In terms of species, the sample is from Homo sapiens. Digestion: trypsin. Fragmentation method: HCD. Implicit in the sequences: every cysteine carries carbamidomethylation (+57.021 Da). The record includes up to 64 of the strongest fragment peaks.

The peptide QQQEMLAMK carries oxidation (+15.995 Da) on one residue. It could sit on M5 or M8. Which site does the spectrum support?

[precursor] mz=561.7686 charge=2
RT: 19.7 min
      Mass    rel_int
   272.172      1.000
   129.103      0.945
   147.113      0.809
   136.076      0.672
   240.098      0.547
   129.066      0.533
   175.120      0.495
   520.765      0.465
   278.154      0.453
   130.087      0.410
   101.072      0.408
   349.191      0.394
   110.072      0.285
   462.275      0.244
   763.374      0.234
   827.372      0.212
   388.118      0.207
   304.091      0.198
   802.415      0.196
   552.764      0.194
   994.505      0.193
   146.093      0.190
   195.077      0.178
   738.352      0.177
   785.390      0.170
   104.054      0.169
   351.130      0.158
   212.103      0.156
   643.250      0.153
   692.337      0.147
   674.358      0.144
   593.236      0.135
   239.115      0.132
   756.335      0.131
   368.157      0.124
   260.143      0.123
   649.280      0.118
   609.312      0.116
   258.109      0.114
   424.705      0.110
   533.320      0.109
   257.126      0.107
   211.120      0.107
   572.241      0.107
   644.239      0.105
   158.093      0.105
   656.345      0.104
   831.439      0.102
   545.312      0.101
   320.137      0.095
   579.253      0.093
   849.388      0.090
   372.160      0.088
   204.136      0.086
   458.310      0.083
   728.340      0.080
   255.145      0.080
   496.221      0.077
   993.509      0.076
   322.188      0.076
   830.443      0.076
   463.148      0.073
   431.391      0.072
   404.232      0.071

Site = M5; peptide = QQQEM[+15.9949]LAMK. The ions y2 at 278.154, y3 at 349.191 and y4 at 462.275 fit M5 and not M8.

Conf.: 0.99
Fragment ions: y1 147.11, y2 278.15, y3 349.19, y4 462.28, y5 609.31, y6 738.35, b2 257.13, y1-H2O 129.10, y1-NH3 130.09, y2-H2O 260.14, y5-CH4SO 545.31, y6-CH4SO 674.36, y7-CH4SO 802.42, y7-NH3 849.39, y7-H2O++ 424.71, b2-H2O 239.12, b2-NH3 240.10, b3-NH3 368.16, b4-H2O 496.22, b5-H2O 643.25, b5-NH3 644.24, b6-H2O 756.34, b7-H2O 827.37, a1 101.07, p-H2O++ 552.76, imm. M 104.05